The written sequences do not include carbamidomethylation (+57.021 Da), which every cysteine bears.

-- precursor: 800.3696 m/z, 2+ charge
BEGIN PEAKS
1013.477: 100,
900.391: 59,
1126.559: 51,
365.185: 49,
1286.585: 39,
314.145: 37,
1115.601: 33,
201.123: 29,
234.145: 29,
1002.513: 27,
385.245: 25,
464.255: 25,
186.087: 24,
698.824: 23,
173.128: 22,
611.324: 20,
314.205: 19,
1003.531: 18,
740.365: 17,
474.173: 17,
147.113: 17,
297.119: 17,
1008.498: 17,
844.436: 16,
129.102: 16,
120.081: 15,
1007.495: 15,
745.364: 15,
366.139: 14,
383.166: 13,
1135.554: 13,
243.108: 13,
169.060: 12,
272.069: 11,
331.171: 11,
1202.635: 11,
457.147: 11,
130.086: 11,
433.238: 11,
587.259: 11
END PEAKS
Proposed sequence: ANQCILCEFVMSK - 0.99
PTMs: only the fixed ones | Calculated mass: 1598.7255 Da | Error: -0.5 ppm | Species: Nezara viridula | Cleavage: one end was not made by the enzyme | Order taken from the database: A1-N2
Assignments:
BEGIN PEAKS
1013.477: 100 (y(8)),
900.391: 59 (y(7)),
1126.559: 51 (y(9)),
365.185: 49 (y(3)),
1286.585: 39 (y(10)),
314.145: 37 (b(3)),
1115.601: 33 (?),
201.123: 29 (?),
234.145: 29 (y(2)),
1002.513: 27 (?),
385.245: 25 (?),
464.255: 25 (y(4)),
186.087: 24 (b(2)),
698.824: 23 (y(11)-H2O++),
173.128: 22 (?),
611.324: 20 (y(5)),
314.205: 19 (?),
1003.531: 18 (?),
740.365: 17 (y(6)),
474.173: 17 (b(4)),
147.113: 17 (y(1)),
297.119: 17 (b(3)-NH3),
1008.498: 17 (?),
844.436: 16 (?),
129.102: 16 (y(1)-H2O),
120.081: 15 (imm(F)),
1007.495: 15 (?),
745.364: 15 (?),
366.139: 14 (?),
383.166: 13 (?),
1135.554: 13 (?),
243.108: 13 (internal-NQ),
169.060: 12 (b(2)-NH3),
272.069: 11 (?),
331.171: 11 (?),
1202.635: 11 (?),
457.147: 11 (b(4)-NH3),
130.086: 11 (y(1)-NH3),
433.238: 11 (?),
587.259: 11 (b(5))
END PEAKS

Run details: Source organism: Nezara viridula. The protein sample was treated with trypsin for digestion. The measurements were made on Q Exactive Plus.